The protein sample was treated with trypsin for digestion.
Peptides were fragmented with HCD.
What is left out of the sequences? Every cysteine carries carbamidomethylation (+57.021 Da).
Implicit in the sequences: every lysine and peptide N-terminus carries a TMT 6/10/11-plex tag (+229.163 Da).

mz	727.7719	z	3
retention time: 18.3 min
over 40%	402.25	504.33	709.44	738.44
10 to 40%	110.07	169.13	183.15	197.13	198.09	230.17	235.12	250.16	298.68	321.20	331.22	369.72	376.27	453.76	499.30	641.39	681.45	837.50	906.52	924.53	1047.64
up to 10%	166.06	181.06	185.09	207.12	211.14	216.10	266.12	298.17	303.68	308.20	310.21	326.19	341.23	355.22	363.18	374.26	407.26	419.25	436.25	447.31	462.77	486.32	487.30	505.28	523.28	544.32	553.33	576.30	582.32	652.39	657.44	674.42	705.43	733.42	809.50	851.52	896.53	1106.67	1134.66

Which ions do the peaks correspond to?
376.27 y1 +K
504.33 y2 +Q
641.39 y3 +H
321.20 y3²⁺
738.44 y4 +P
369.72 y4²⁺
851.52 y5 +I
1047.64 y7 +PV
331.22 b1 +T
402.25 b2 +A
499.30 b3 +P
709.44 b5 +PI
837.50 b6 +Q
924.53 b7 +S
1134.66 b9 +PL
486.32 y2-H2O
487.30 y2-NH3
906.52 b7-H2O
374.26 a2
681.45 a5
809.50 a6
896.53 a7
1106.67 a9
169.13 internal PV-CO
183.15 internal PI-CO
185.09 internal SP
197.13 internal PV
198.09 internal QS-H2O
207.12 internal PH-CO
211.14 internal PI
216.10 internal QS
235.12 internal PH
266.12 internal HQ
298.17 internal SPL
308.20 internal PPI
310.21 internal LPV
363.18 internal PHQ
407.26 internal PLPV
436.25 internal PPIQ
523.28 internal PPIQS
544.32 internal PVIPH
110.07 immonium H
230.17 intact tag

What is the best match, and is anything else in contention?
  TAPPIQSPLPVIPHQK 99%